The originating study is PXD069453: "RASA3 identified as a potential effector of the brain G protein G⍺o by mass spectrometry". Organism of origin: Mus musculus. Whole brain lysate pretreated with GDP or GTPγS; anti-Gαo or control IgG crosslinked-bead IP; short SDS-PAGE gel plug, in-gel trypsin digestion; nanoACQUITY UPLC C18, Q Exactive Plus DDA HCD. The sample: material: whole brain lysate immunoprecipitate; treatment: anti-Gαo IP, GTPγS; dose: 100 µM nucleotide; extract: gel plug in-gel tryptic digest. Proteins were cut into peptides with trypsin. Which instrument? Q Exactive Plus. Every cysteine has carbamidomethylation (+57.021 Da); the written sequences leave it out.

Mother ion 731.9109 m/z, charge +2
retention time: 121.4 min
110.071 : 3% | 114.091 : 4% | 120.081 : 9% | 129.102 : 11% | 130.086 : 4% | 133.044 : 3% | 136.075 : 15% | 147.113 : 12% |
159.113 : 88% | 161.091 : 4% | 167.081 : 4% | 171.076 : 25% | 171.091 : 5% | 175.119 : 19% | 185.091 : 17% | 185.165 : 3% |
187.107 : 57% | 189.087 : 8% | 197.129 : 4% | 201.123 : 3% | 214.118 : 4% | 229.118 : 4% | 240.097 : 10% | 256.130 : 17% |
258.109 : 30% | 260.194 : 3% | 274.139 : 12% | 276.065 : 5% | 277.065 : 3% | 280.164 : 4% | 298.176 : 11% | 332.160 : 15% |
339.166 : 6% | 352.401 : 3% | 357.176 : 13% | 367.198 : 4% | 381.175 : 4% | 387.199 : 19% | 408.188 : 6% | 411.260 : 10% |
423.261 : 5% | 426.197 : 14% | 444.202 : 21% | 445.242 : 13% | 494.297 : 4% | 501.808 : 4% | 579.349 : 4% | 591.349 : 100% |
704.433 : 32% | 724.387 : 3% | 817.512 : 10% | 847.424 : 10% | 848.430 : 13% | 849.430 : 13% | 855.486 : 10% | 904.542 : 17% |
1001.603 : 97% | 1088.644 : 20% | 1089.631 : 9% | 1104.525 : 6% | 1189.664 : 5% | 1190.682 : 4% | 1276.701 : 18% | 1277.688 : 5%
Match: SVSTSPSILPAYLK (0.99)
Modifications: none
Precursor mass error: -0.4 ppm
Share of listed intensity explained: 73%
Bond coverage: 12 of 13
Source protein: G protein-regulated inducer of neurite outgrowth 3 (Gprin3, Q8BWS5)
Location: 323-336
Observed mass: 1461.807 Da
Stretches of unproven order: S1-V2
Assignments: 129.102: y1-H2O, 130.086: y1-NH3, 136.075: Imm-Y, 147.113: y1, 159.113: a2, 161.091: ST-CO internal, 167.081: SP-H2O internal, 171.076: ST-H2O internal, 185.091: SP internal, 187.107: b2, 189.087: ST internal, 201.123: SI internal, 256.130: b3-H2O, 260.194: y2, 274.139: b3, 280.164: PSI-H2O internal, 298.176: PSI internal, 332.160: PAY internal, 357.176: b4-H2O, 411.260: PSIL internal, 423.261: y3, 444.202: b5-H2O, 445.242: LPAY internal, 494.297: y4, 579.349: PSILPA internal, 591.349: y5, 704.433: y6, 817.512: y7, 904.542: y8, 1001.603: y9, 1088.644: y10, 1276.701: y12